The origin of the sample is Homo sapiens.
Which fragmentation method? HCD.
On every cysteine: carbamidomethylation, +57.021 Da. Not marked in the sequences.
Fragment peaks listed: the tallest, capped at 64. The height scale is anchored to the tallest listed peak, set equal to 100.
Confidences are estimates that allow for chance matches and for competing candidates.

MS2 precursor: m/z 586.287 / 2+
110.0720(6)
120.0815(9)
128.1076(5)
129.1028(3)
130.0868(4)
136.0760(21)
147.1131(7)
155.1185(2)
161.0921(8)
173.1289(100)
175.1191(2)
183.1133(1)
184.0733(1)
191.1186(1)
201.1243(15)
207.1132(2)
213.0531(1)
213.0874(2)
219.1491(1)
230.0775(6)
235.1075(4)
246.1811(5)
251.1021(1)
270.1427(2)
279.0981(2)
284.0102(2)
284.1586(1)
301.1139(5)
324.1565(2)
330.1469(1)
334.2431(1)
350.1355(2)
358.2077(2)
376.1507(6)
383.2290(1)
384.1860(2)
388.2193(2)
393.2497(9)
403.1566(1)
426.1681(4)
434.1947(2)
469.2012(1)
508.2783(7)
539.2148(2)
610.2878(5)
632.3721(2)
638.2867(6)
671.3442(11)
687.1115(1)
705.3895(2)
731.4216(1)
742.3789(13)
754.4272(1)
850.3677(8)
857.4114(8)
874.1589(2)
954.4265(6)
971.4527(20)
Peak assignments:
147.11 → y1 +K
246.18 → y2 +V
393.25 → y3 +F
508.28 → y4 +D
671.34 → y5 +Y
742.38 → y6 +A
857.41 → y7 +D
971.45 → y8 +N
201.12 → b2 +SL
129.10 → y1-H2O
130.09 → y1-NH3
954.43 → y8-NH3
183.11 → b2-H2O
173.13 → a2
207.11 → int AY-CO
230.08 → int ND
235.11 → int AY
251.10 → int YD-CO
279.10 → int YD
301.11 → int NDA
350.14 → int DAY
426.17 → int YDF
120.08 → imm(F)
136.08 → imm(Y)
Top hit: SLNDAYDFVK
Probability: 99%
Other contenders: n/a
Bond coverage: 8 of 9 | Protein match: Dual specificity protein phosphatase 7 (DUSP7, Q16829)